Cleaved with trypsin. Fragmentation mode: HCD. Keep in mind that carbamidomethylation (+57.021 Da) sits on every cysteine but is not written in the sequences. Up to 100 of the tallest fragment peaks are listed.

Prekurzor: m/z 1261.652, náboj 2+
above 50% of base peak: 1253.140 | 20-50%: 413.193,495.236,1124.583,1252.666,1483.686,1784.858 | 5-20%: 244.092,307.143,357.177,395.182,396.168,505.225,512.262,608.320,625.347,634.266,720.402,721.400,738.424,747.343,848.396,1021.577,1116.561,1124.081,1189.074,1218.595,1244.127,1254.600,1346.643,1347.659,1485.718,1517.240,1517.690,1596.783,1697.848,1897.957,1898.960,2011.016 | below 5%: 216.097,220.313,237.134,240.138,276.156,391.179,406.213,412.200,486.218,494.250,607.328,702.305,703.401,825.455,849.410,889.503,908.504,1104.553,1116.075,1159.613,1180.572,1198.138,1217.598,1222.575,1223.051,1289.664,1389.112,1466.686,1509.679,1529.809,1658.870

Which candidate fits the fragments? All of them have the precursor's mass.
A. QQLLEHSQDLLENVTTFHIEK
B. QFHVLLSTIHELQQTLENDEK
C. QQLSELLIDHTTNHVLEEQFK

Answer: B
Matched fragment ions of the b and y series: 3 for A, 21 for B and 0 for C.

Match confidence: high
Peak annotations:
* 216.097 = int(EN-CO)
* 237.134 = int(HV)
* 244.092 = int(EN)
* 276.156 = y2
* 357.177 = int(LEN)
* 391.179 = y3
* 395.182 = b3-H2O
* 396.168 = b3-NH3
* 413.193 = b3
* 494.250 = b4-H2O
* 495.236 = b4-NH3
* 505.225 = y4
* 512.262 = b4
* 607.328 = b5-H2O
* 608.320 = b5-NH3
* 625.347 = b5
* 634.266 = y5
* 721.400 = b6-NH3
* 738.424 = b6
* 747.343 = y6
* 825.455 = b7
* 848.396 = y7
* 849.410 = y14(2+)
* 908.504 = b8-H2O
* 1021.577 = b9-H2O
* 1124.081 = b19(2+)
* 1124.583 = b19(2+) isotope
* 1159.613 = b10-NH3
* 1217.598 = y10
* 1218.595 = y10 isotope
* 1252.666 = p-H2O(2+)
* 1253.140 = p-NH3(2+)
* 1346.643 = y11
* 1466.686 = y12-NH3
* 1483.686 = y12
* 1529.809 = b13-NH3
* 1596.783 = y13
* 1697.848 = y14
* 1784.858 = y15
* 1897.957 = y16
* 1898.960 = y16 isotope
* 2011.016 = y17